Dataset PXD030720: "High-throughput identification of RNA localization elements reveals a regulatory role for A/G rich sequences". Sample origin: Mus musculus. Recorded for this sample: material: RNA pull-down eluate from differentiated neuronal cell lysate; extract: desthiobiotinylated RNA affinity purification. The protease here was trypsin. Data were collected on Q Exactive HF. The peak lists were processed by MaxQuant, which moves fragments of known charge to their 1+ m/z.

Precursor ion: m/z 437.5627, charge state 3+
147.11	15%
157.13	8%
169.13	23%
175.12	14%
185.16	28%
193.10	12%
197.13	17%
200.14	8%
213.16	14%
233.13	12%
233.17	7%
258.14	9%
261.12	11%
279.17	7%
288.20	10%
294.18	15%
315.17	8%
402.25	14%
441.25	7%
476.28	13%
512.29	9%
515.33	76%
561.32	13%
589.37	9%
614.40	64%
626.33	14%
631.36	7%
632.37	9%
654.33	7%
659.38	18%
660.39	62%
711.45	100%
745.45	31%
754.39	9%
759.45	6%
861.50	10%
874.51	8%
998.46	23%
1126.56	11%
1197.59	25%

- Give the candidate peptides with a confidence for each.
  IAKDEGANAFFK - very strong, 99%

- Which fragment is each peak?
  147.11 y1
294.18 y2
441.25 y3
512.29 y4
626.33 y5
754.39 y7
998.46 y9
1126.56 y10
1197.59 y11
157.13 a2

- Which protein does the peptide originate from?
  ADP/ATP translocase 1 (Slc25a4, P48962), residues 261 to 272.

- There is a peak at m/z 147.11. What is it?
  m/z 147.11 corresponds to y1, i.e. the last residue (K), charge 1+.